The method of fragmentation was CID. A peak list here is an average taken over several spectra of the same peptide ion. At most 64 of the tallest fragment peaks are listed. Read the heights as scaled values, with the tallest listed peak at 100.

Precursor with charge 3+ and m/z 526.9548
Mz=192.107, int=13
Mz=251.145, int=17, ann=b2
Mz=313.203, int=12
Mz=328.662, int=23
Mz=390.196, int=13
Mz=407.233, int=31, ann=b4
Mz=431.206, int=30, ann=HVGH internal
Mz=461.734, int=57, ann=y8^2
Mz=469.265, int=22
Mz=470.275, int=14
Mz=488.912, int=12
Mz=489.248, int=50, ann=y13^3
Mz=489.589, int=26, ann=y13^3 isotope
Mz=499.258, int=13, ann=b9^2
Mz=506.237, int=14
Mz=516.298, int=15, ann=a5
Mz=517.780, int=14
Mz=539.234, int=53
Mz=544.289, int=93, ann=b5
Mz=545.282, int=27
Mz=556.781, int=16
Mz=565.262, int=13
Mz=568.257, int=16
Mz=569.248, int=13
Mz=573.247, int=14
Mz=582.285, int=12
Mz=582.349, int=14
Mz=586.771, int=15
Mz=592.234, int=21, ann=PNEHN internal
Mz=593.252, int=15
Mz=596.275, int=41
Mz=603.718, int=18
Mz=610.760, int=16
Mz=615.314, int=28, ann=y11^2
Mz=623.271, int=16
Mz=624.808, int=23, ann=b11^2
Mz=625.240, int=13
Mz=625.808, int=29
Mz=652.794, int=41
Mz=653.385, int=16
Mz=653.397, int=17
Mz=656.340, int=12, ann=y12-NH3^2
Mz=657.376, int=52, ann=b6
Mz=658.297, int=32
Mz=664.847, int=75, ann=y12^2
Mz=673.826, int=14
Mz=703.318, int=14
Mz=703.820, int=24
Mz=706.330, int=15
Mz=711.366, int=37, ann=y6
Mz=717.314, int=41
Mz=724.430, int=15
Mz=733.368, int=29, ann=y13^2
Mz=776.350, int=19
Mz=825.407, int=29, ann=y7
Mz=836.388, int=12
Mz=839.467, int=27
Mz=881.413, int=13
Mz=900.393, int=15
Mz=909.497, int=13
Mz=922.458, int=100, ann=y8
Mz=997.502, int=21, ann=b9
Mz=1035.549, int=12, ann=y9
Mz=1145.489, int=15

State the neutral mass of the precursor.
Result 1577.843 Da; calc: (m/z − 1.00728) × 3.

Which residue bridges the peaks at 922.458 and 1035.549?
The gap comes to 113.091. The residue that fits is leucine or isoleucine (L/I), residue mass 113.084.

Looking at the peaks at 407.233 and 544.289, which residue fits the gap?
The observed gap, 137.056, agrees with the residue mass of histidine (H), 137.059.

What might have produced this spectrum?
IHVGHIPNEHNLAK
P(correct): 0.99